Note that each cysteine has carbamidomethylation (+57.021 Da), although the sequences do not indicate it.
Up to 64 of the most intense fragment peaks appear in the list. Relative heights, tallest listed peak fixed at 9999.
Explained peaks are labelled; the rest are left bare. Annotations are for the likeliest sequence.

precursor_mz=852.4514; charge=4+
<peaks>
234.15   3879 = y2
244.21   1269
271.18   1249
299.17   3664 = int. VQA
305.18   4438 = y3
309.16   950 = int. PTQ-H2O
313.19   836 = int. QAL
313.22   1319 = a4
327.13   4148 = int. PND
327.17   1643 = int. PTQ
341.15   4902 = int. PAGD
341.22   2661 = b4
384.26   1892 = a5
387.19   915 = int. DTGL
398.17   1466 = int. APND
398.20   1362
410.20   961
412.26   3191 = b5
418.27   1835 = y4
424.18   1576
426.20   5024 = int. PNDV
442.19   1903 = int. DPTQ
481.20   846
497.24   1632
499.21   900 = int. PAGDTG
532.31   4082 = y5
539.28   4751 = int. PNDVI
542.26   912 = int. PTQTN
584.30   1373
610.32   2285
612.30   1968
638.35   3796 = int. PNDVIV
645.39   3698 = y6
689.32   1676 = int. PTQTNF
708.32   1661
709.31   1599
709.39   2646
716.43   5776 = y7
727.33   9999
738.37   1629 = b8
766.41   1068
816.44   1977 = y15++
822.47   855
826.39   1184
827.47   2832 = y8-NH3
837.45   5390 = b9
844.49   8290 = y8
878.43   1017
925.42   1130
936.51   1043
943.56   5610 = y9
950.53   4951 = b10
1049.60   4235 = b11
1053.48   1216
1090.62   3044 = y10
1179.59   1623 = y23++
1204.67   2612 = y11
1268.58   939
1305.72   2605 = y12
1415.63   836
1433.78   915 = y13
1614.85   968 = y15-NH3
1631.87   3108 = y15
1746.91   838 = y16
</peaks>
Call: AGVIAPNDVIVPAGDTGLDPTQTNFVQALNIASK (high, 99%)
Modifications: none
Formula: C150H244N40O50
Calculated monoisotopic mass: 3405.7780 Da
Cleavages seen: 20 of 33
From protein: 60S acidic ribosomal protein P0 (EHI_090400, B1N2Z3)
Protein's organism: Entamoeba histolytica
Measured neutral mass: 3405.776 Da
Order not shown by the fragments: A1-I4, P6-D8, P12-L18, P20-T21, S33-K34

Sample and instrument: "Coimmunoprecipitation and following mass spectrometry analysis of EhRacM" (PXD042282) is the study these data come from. Species: Entamoeba histolytica HM-1:IMSS. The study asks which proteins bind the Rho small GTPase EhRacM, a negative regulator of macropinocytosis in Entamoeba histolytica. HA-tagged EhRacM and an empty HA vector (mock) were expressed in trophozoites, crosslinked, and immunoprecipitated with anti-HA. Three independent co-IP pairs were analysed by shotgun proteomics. Experimental condition: strain: HM-1:IMSS; material: trophozoites; genotype: empty vector (pEhEx-HA mock); treatment: DSP crosslinking; medium: BIS medium; extract: anti-HA co-immunoprecipitation eluate. Protein cleavage by trypsin. Mass spectrometer: Orbitrap Fusion Lumos.